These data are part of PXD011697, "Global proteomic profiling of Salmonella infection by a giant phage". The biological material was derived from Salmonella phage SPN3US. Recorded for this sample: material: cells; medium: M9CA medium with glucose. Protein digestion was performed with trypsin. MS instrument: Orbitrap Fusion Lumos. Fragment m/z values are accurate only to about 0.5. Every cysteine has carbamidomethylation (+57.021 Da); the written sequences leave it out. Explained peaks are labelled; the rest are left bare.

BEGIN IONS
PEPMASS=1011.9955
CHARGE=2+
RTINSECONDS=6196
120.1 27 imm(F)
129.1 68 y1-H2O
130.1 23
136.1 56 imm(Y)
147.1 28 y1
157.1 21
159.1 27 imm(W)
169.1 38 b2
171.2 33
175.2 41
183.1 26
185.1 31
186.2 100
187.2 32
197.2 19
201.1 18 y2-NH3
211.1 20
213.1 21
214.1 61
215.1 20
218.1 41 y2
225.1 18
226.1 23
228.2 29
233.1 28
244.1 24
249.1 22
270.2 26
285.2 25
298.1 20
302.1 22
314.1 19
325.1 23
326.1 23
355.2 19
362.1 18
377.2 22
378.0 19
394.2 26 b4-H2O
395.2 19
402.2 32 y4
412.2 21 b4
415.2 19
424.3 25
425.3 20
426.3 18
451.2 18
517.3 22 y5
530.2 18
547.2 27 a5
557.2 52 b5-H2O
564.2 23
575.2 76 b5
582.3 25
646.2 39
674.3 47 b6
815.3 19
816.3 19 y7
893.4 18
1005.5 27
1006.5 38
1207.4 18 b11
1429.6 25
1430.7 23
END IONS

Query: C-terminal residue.
Lysine (K)

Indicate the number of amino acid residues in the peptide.
Length: 18 residues.

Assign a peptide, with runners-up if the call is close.
(pyro)-QGDKYVGFDVDLWDAIAK
How sure: confident